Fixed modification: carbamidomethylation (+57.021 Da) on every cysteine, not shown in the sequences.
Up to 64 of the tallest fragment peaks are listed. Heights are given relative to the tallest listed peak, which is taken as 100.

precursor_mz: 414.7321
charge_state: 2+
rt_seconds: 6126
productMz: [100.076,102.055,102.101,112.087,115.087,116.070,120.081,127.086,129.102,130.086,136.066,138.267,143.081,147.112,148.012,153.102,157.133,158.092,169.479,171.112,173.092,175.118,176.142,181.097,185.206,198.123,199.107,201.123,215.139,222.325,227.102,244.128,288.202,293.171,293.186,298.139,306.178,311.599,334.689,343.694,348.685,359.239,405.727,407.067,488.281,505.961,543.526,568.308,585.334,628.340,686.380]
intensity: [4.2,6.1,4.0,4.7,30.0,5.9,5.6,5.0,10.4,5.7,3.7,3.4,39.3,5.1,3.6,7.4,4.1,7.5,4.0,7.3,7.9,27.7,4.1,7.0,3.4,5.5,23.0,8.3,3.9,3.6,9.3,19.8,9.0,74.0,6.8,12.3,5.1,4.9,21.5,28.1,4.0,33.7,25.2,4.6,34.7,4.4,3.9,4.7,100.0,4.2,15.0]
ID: AATPEALR
Match confidence: 99%
Modified residues: none
Explained intensity: 80%
Source protein: Choline O-acetyltransferase (bma-cha-1, A0A0H5SEW5)
Position in protein: 492-499
Observed mass: 827.450 Da
Annotated peaks:
  585.334 y(5)
  293.171 y(5)++
  143.081 b(2)
  488.281 y(4)
  359.239 y(3)
  115.087 a(2)
  343.694 y(6)++
  175.118 y(1)
  405.727 p-H2O++
  199.107 int(TP)
  334.689 y(6)-H2O++
  244.128 b(3)
  686.380 y(6)
  298.139 int(PEA)
  227.102 int(PE)
  288.202 y(2)
  173.092 int(AT)
  158.092 y(1)-NH3
  171.112 int(TP-CO)
  181.097 int(TP-H2O)
  102.055 immonium E
  112.087 immonium R-NH3
  568.308 y(5)-NH3

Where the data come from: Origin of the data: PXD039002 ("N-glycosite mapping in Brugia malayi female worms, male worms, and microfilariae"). The sample analysed here came from Brugia malayi. The study maps N-linked glycosylation sites across the proteome of the filarial parasite Brugia malayi at three host stages: adult female worms, adult male worms and microfilariae. Tryptic peptides were deglycosylated with PNGase F in 18O water, either without enrichment (total) or after Fbs1-GYR enrichment of N-glycopeptides. Each stage sample was a pooled lysate analysed in technical triplicate. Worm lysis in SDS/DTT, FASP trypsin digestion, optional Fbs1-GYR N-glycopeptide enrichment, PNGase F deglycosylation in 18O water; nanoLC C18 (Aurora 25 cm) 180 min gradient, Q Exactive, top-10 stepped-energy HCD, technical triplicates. Proteins were subjected to digestion with trypsin. Mass spectrometer: Q Exactive.